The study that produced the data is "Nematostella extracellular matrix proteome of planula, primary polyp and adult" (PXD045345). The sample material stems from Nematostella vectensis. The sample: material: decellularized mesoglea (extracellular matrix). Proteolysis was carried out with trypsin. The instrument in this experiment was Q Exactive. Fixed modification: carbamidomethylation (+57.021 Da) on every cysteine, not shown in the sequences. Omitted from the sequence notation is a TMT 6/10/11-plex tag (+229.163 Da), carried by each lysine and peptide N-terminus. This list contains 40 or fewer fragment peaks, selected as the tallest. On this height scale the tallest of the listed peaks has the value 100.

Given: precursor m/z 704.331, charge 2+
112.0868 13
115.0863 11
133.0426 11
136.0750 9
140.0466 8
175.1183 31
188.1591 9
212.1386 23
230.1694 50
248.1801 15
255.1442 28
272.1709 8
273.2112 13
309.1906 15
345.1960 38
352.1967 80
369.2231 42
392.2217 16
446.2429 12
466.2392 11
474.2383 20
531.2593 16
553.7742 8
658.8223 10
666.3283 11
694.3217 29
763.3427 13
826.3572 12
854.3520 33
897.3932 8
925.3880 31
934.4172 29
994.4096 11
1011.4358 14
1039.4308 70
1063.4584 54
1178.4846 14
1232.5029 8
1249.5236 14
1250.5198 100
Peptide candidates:
1. DEGYCANPPR: 99%
Chemical formula: C56[13C]4H91N16[15N]O20S
Calculated monoisotopic mass: 1406.6452 Da
Bond coverage: 9 of 9
Protein: SCP domain-containing protein (NEMVEDRAFT_v1g207413, A7S661)
Location: 109-118
Observed mass: 1406.647 Da
Annotated peaks:
- y1, 175.1183
- y2, 272.1709
- y3, 369.2231
- y8, 934.4172
- y9, 1063.4584
- b1, 345.1960
- b2, 474.2383
- b3, 531.2593
- b4, 694.3217
- b5, 854.3520
- b6, 925.3880
- b7, 1039.4308
- y2-NH3, 255.1442
- y3-NH3, 352.1967
- y4-NH3, 466.2392
- a2, 446.2429
- a4, 666.3283
- a5, 826.3572
- a6, 897.3932
- a7, 1011.4358
- immonium R-NH3, 112.0868
- immonium C(cam), 133.0426
- immonium Y, 136.0750
- cleaved tag, 230.1694